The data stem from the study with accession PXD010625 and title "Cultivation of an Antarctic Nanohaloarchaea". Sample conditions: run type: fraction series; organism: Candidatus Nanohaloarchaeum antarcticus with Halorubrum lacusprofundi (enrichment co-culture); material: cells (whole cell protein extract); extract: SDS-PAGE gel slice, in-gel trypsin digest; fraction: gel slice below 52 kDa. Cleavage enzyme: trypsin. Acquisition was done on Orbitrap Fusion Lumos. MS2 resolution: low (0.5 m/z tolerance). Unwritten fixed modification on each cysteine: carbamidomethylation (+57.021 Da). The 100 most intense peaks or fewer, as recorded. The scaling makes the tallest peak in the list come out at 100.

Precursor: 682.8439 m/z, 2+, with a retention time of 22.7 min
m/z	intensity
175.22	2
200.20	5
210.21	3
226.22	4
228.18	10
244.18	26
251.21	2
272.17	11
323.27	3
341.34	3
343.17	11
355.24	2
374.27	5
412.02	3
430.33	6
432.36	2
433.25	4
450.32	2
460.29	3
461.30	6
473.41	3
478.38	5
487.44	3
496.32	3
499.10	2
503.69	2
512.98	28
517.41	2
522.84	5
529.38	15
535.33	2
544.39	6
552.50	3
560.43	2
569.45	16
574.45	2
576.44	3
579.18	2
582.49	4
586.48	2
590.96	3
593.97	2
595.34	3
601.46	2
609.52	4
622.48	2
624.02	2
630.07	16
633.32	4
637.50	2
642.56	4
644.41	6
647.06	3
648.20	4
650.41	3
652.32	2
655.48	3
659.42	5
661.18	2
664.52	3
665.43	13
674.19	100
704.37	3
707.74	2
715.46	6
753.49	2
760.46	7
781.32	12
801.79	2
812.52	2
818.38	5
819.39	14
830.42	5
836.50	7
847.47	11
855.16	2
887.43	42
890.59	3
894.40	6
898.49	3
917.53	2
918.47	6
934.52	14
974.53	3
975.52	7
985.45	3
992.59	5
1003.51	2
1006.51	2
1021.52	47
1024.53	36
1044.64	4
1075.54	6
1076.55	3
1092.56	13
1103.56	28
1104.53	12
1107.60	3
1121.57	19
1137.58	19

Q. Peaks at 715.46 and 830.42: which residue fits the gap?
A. Measured gap 114.96 versus residue mass 115.03: a match to aspartate (D).

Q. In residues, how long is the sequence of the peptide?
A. Residues: 13.

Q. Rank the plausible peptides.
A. QVIHGDADVGEPK, 99%

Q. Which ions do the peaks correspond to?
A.
244.18 y2
430.33 y4
529.38 y5
644.41 y6
715.46 y7
830.42 y8
887.43 y9
1024.53 y10
512.98 y10(2+)
1137.58 y11
569.45 y11(2+)
228.18 b2
341.34 b3
478.38 b4
535.33 b5
650.41 b6
836.50 b8
992.59 b10
1121.57 b11
226.22 y2-H2O
1006.51 y10-H2O
210.21 b2-H2O
323.27 b3-H2O
460.29 b4-H2O
461.30 b4-NH3
517.41 b5-H2O
633.32 b6-NH3
704.37 b7-NH3
818.38 b8-H2O
819.39 b8-NH3
917.53 b9-H2O
918.47 b9-NH3
974.53 b10-H2O
975.52 b10-NH3
1103.56 b11-H2O
200.20 a2
674.19 precursor-H2O(2+)

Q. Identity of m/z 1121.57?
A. The peak at m/z 1121.57 is the ion b11, which here means the first 11 residues (QVIHGDADVGE), charge 1+.

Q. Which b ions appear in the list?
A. b2, b3, b4, b5, b6, b8, b10 and b11.

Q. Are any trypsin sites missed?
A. The peptide contains none.